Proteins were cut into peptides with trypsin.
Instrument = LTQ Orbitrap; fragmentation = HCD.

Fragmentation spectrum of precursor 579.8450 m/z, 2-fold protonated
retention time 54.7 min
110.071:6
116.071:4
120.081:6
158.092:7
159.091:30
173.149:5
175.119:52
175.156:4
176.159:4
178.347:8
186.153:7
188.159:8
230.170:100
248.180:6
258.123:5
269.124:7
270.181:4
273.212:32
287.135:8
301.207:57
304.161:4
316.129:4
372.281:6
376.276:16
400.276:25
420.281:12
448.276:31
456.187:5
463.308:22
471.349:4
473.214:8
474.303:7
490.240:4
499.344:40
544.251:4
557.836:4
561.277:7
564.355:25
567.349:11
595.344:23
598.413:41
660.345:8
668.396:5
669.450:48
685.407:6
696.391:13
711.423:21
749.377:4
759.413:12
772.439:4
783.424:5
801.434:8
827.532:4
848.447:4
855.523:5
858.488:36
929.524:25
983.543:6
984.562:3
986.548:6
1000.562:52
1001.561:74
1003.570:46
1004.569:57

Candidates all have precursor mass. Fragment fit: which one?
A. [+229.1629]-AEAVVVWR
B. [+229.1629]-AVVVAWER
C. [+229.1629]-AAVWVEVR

Answer: B, [+229.1629]-AVVVAWER. Matched b and y ions: 4 for A, 14 for B and 4 for C.

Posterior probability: 99%
Assigned peaks: 158.092 y1-NH3 | 159.091 imm. W | 175.119 y1 | 230.170 cleaved tag | 270.181 int(VVA) | 273.212 a1 | 287.135 y2-NH3 | 301.207 b1 | 304.161 y2 | 372.281 a2 | 400.276 b2 | 471.349 a3 | 473.214 y3-NH3 | 490.240 y3 | 499.344 b3 | 544.251 y4-NH3 | 561.277 y4 | 598.413 b4 | 660.345 y5 | 669.450 b5 | 759.413 y6 | 827.532 a6 | 855.523 b6 | 858.488 y7 | 984.562 b7